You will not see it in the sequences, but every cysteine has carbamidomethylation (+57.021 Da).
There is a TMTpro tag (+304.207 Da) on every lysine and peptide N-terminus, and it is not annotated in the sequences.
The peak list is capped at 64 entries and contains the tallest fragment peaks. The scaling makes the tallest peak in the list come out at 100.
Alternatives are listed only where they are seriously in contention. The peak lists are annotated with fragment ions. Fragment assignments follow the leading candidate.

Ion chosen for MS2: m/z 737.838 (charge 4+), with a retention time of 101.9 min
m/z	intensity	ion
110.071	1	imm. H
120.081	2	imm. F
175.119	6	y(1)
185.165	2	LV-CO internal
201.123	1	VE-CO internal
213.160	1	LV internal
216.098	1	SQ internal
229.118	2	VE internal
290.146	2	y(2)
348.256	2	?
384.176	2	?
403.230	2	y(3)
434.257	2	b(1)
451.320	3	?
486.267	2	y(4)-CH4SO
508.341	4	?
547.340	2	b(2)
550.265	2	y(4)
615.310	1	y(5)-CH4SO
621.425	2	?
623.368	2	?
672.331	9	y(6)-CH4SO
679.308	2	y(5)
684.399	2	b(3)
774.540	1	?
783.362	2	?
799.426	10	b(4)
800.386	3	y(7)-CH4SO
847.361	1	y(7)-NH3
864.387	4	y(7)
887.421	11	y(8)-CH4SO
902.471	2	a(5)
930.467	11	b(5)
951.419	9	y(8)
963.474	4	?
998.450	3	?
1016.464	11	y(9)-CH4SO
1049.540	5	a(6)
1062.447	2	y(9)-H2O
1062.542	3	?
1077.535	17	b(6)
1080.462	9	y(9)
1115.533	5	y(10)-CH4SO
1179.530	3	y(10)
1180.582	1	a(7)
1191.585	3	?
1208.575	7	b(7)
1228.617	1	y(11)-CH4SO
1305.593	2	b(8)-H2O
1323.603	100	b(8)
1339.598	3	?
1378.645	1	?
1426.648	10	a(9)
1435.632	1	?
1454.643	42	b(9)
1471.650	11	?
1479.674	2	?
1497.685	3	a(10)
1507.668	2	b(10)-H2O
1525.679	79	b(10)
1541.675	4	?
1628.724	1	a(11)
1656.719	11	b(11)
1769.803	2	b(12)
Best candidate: ELHDMFMDMAMLVESQGEM[Oxidation]IDR
Confidence: 99%
Modifications: oxidation on M19
Elemental formula: C117[13C]7H199N29[15N]2O41S5
Backbone bonds with an ion: 20 of 21
Neutral mass: 2947.323 Da
Order not shown by the fragments: Q16-G17

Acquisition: The origin of the sample is Rattus norvegicus. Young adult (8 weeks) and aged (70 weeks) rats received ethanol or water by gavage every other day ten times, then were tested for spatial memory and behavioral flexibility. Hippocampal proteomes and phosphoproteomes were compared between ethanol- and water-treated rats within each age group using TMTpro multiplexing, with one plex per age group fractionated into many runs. Experimental condition: material: hippocampus; time: aged (70 weeks old at start); tmt mix: ethanol gavage and water gavage rats; fraction: 23. Proteins were proteolysed with trypsin. Measured on Q Exactive HF.